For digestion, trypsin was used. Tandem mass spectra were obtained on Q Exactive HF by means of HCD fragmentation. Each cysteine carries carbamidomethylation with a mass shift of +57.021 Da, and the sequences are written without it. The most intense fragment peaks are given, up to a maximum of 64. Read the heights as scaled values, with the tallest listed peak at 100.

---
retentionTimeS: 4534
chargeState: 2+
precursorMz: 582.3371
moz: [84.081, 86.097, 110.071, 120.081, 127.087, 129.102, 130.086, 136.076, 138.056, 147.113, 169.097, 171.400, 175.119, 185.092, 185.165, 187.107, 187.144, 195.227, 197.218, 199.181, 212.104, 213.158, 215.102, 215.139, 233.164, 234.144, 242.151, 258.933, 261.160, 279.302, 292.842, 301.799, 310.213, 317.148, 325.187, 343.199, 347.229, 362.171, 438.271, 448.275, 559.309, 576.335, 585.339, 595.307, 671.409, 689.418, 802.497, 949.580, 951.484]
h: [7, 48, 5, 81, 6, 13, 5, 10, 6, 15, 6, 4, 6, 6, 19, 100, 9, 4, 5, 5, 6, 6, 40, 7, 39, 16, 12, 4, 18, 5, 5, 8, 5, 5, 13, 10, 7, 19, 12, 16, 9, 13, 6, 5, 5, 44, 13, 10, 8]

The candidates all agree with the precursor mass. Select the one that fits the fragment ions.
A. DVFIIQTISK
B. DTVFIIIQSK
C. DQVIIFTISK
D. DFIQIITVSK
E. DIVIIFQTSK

Option A: DVFIIQTISK. Matched b and y ions: 10 for A, 2 for B, 4 for C, 2 for D and 2 for E.

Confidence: 0.99
Fragment annotation:
187.107 a2
120.081 imm(F)
86.097 imm(L/I)
689.418 y6
215.102 b2
233.164 internal FI-CO
362.171 b3
261.160 internal FI
234.144 y2
448.275 y4
147.113 y1
802.497 y7
325.187 internal IQT-H2O
129.102 y1-H2O
576.335 y5
242.151 internal IQ
949.580 y8
343.199 internal IQT
187.144 internal TI-CO
559.309 y5-NH3
215.139 internal TI
84.081 imm(K-NH3)
347.229 y3
671.409 y6-H2O
130.086 y1-NH3